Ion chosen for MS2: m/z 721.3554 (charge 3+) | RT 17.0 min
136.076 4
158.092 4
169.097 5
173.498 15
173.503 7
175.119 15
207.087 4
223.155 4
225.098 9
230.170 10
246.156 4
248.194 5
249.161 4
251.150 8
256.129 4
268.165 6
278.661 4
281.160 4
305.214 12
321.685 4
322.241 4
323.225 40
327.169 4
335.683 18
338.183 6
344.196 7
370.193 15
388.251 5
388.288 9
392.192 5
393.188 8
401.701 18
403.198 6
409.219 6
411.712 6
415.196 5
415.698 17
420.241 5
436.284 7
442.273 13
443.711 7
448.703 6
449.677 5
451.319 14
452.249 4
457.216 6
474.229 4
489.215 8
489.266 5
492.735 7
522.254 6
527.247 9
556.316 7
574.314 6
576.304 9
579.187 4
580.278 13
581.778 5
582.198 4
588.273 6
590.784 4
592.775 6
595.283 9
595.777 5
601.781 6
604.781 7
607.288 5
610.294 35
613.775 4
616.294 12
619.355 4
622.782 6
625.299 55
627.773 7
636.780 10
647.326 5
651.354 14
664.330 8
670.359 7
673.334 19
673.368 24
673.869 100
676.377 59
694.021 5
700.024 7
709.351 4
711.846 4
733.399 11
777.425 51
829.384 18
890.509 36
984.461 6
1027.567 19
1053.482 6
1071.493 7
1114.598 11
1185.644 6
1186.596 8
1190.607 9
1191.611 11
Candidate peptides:
1) [TMTpro]-HNNC[Carbamidomethyl]M[Oxidation]ASHLTPAVYAR 99%
Formula: C85[13C]7H145N27[15N]2O27S2
Calculated mass: 2161.0482 Da
Backbone bonds with an ion: 13 of 15
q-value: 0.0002
Protein match: Creatine kinase U-type, mitochondrial (Ckmt1, P25809)
Species: Rattus norvegicus
Neutral mass: 2161.044 Da
Stretches of unproven order: P11-V13
Peak assignments: 136.076: imm. Y | 158.092: y1-17 | 175.119: y1 | 246.156: y2 | 268.165: int PAV | 278.661: b2(2+) | 305.214: tag ion | 327.169: b3-17(2+) | 335.683: b3(2+) | 338.183: int SHL | 392.192: y3-17 | 409.219: y3 | 415.698: b4(2+) | 442.273: b1 | 489.215: b5(2+) | 556.316: b2 | 627.773: b8-18(2+) | 636.780: b8(2+) | 670.359: b3 | 676.377: y6 | 700.024: precursor-64(3+) | 777.425: y7 | 890.509: y8 | 984.461: b6-64 | 1027.567: y9 | 1071.493: b7-64 | 1114.598: y10 | 1185.644: y11

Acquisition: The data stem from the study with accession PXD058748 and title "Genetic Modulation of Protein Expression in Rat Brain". The sample is from Rattus norvegicus. Conditions of this sample: material: whole brain. Proteins were digested with trypsin. Run on Orbitrap Fusion, fragmented with HCD.